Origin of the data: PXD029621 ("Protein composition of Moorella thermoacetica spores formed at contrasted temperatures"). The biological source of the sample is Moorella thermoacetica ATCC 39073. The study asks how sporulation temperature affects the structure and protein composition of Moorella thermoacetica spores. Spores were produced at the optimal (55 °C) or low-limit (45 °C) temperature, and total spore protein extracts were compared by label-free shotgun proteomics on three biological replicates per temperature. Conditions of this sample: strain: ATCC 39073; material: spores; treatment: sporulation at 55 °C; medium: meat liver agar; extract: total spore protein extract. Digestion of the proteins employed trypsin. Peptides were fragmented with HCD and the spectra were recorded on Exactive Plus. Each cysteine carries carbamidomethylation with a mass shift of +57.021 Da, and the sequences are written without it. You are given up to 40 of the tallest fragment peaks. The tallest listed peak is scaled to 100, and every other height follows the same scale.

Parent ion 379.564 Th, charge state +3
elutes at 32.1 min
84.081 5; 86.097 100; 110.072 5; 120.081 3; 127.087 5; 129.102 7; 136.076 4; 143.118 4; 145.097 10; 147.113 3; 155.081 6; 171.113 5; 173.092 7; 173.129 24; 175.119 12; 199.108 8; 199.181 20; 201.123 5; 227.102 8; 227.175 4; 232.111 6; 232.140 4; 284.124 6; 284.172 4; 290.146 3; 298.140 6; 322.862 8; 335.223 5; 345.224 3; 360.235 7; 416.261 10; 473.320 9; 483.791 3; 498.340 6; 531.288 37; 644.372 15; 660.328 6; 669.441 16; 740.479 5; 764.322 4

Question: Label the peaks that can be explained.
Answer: 147.113 y_1, 360.235 y_3, 473.320 y_4, 669.441 y_6, 335.223 y_6++, 740.479 y_7, 483.791 y_9++, 322.862 y_9+++, 171.113 b_2, 129.102 y_1-H2O, 143.118 a_2, 284.124 internal GPE, 298.140 internal PEA, 84.081 imm K-NH3, 86.097 imm L/I

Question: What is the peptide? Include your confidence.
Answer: LGPEAPVLGRK
Match confidence: 99%
Alternatives: none